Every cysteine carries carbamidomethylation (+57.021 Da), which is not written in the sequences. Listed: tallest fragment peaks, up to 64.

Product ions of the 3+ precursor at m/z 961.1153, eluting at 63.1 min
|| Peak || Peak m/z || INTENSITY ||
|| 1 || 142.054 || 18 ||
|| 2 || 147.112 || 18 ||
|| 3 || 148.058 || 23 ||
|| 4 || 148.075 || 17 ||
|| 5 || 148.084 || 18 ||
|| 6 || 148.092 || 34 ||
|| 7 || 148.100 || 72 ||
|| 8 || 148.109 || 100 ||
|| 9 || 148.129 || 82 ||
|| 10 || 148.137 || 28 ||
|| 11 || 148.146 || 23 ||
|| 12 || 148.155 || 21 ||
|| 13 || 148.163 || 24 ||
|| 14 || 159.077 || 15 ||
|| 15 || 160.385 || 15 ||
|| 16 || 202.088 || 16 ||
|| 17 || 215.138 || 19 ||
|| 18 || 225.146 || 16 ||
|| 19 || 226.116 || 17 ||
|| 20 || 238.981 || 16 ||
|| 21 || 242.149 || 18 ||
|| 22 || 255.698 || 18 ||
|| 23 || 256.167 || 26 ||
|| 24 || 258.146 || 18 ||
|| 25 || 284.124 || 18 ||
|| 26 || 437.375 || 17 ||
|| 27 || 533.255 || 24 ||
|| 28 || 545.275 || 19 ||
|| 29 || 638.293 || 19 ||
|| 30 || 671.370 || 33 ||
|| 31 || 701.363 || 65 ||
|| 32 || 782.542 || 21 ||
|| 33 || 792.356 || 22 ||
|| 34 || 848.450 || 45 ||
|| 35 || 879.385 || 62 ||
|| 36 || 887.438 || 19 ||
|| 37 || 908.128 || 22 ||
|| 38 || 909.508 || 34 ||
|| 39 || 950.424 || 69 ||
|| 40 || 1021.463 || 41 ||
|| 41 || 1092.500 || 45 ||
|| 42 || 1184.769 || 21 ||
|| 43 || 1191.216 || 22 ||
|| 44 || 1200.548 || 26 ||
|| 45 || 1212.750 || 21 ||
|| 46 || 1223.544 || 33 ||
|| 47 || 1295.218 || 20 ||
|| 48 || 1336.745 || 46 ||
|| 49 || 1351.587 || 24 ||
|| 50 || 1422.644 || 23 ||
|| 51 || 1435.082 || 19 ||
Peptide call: LSCALGVAANCASALAQMAAASCVQEEK - 90%
PTMs: only the fixed ones
Monoisotopic mass: 2880.3238 Da
Share of listed intensity explained: 34%
Cleavages seen: 12 of 27
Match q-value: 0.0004
Source protein: Brefeldin A-inhibited guanine nucleotide-exchange protein 3 (ARFGEF3, Q5TH69)
Neutral mass: 2880.324 Da
Order taken from the database: L1-L5, G6-V7, A8-L15, C23-V24, Q25-E27
Peak annotations: 147.112 [y(1)] | 242.149 [internal-ALG] | 256.167 [internal-ALA] | 258.146 [y(2)-H2O] | 533.255 [y(4)] | 545.275 [b(5)] | 701.363 [b(7)] | 792.356 [y(6)] | 879.385 [y(7)] | 950.424 [y(8)] | 1021.463 [y(9)] | 1092.500 [y(10)] | 1223.544 [y(11)] | 1351.587 [y(12)] | 1422.644 [y(13)]

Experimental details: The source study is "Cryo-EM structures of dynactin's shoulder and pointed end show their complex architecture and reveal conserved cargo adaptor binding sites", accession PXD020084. Derived from Homo sapiens. Structural study of the dynactin complex combining cryo-EM with crosslinking mass spectrometry to build models of the shoulder and pointed end. Purified dynactin was crosslinked with BS3, digested, and crosslinked peptides were enriched by strong cation exchange and size exclusion chromatography fractionation before LC-MS/MS; crosslinks support subunit assignment. Experimental condition: run type: fraction series; material: purified dynactin complex from brain; treatment: BS3 crosslinking; dose: 1.5 mM BS3; time: 2 hours crosslinking at 4 °C; extract: peptide size exclusion crosslink enrichment; fraction: SEC fraction 10. Enzyme used for proteolysis: trypsin. These spectra were measured on Orbitrap Fusion Lumos.